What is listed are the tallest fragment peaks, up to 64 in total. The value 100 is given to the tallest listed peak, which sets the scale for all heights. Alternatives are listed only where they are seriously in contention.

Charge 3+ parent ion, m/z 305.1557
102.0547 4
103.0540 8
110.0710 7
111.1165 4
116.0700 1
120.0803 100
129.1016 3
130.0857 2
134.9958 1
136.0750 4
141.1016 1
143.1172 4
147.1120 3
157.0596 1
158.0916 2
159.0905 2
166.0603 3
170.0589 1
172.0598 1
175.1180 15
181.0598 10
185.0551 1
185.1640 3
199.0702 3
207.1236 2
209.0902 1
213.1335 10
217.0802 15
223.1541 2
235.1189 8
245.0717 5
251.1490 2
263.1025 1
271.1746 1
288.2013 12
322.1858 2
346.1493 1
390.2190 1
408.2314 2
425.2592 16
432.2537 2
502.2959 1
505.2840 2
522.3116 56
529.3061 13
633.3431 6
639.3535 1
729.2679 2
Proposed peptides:
- FDEPHIR, fairly high
Modifications: none; Elemental formula: C41H60N12O12; Monoisotopic mass: 912.4454 Da; Precursor mass error: -0.1 ppm; Matched intensity: 71%; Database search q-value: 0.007; Neutral mass: 912.445 Da; Order not fixed by the main ion series: F1-D2
Peak labels:
- imm. E, 102.05
- imm. H, 110.07
- imm. F, 120.08
- y1-17, 158.09
- y1, 175.12
- int(PH-28), 207.12
- y3^2, 213.13
- int(HI-28), 223.15
- int(PH), 235.12
- int(HI), 251.15
- b2, 263.10
- y2-17, 271.17
- y2, 288.20
- y3-17, 408.23
- y3, 425.26
- y4-17, 505.28
- y4, 522.31
- y5-18, 633.34

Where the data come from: Enzyme used for proteolysis: trypsin. Instrument used: Q Exactive. The peak lists were processed by MaxQuant, which moves fragments of known charge to their 1+ m/z.